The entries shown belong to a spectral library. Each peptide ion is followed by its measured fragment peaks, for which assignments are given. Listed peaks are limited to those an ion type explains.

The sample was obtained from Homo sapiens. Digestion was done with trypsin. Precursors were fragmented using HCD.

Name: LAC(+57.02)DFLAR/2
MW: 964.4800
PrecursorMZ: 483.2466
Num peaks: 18
86.097 100 L/I immonium
88.040 3 D immonium
112.088 2 R-NH3 immonium
120.081 22 F immonium
133.043 12 C(cam) immonium
157.134 21 a2+
158.093 2 y1-NH3+
175.120 14 y1+
185.129 9 b2+
246.157 5 y2+
276.065 3 internal-C(+57.02)D
359.242 4 y3+
382.183 2 y6-H2O++
423.136 2 internal-C(+57.02)DF
506.309 13 y4+
621.335 10 y5+
781.368 16 y6+
852.404 9 y7+
Chance of being right: 99%

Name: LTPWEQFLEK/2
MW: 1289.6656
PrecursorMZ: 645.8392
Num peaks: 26
101.072 21 Q immonium
102.056 24 E immonium
120.081 91 F immonium
129.103 51 y1-H2O+
130.087 36 y1-NH3+
147.113 48 y1+
159.092 15 W immonium
171.114 15 internal-TP-CO
187.144 49 a2+
197.129 18 b2-H2O+
199.109 8 internal-TP
215.139 26 b2+
256.145 29 internal-PW-CO
258.146 14 y2-H2O+
276.156 11 y2+
284.142 24 internal-PW
413.182 14 internal-PWE
536.310 8 y4+
538.775 100 y8++
541.242 11 internal-PWEQ
589.303 7 y9++
664.369 13 y5+
688.312 11 internal-PWEQF
793.410 50 y6+
979.489 44 y7+
1076.548 30 y8+
Chance of being right: 99%